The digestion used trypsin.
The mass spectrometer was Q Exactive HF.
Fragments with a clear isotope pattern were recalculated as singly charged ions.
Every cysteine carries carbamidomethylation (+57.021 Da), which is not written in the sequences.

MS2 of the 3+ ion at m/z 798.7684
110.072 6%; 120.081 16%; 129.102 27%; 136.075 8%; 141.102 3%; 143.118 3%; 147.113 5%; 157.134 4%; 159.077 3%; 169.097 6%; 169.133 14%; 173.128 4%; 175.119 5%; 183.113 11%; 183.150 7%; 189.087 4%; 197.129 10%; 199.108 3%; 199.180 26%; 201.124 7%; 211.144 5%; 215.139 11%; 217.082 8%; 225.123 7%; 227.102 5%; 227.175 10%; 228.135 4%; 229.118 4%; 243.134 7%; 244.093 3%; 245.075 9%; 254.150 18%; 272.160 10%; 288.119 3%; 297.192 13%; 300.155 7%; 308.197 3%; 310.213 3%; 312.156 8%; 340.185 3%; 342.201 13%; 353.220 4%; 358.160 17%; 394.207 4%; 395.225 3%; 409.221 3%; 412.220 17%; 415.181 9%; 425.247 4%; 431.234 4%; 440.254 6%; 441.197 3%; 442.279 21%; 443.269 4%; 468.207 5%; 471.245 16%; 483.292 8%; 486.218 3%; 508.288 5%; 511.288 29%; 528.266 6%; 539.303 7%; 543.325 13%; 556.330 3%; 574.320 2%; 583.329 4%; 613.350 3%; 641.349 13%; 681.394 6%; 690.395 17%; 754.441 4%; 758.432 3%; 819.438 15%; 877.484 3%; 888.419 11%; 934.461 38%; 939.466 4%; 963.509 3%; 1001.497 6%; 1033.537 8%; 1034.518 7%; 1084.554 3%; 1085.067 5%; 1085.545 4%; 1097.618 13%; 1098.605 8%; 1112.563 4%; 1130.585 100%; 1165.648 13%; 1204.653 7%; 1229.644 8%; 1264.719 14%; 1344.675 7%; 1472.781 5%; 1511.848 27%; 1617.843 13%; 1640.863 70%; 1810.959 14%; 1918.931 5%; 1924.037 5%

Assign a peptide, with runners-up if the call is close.
1) LLDELGIPAKDVPVDEFTPLGR [0.99]

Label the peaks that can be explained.
120.081 imm(F), 141.102 int. PA-28, 169.097 int. PA, 169.133 int. VP-28, 175.119 y1, 183.150 int. IP-28, 197.129 int. VP, 199.108 int. TP, 199.180 a2, 201.124 int. LD-28, 211.144 int. IP, 215.139 int. EL-28, 217.082 int. DE-28, 225.123 int. EL-18, 227.175 b2, 229.118 int. LD, 243.134 int. EL, 245.075 int. DE, 297.192 int. PAK, 300.155 int. ELG, 312.156 int. DVP, 342.201 b3, 358.160 int. LDE, 412.220 int. PAKD, 415.181 int. DELG, 425.247 y4-17, 440.254 int. KDVP, 441.197 int. PVDE, 442.279 y4, 471.245 b4, 511.288 int. PAKDV, 543.325 y5, 574.320 b11-18^2+, 583.329 b11^2+, 641.349 b6, 681.394 b13^2+, 690.395 y6, 754.441 b7, 819.438 y7, 877.484 y16^2+, 934.461 y8, 1033.537 y9, 1084.554 y20^2+, 1112.563 y10-18, 1130.585 y10, 1165.648 b11, 1229.644 y11, 1264.719 b12, 1344.675 y12, 1472.781 y13, 1640.863 y15, 1810.959 y17, 1924.037 y18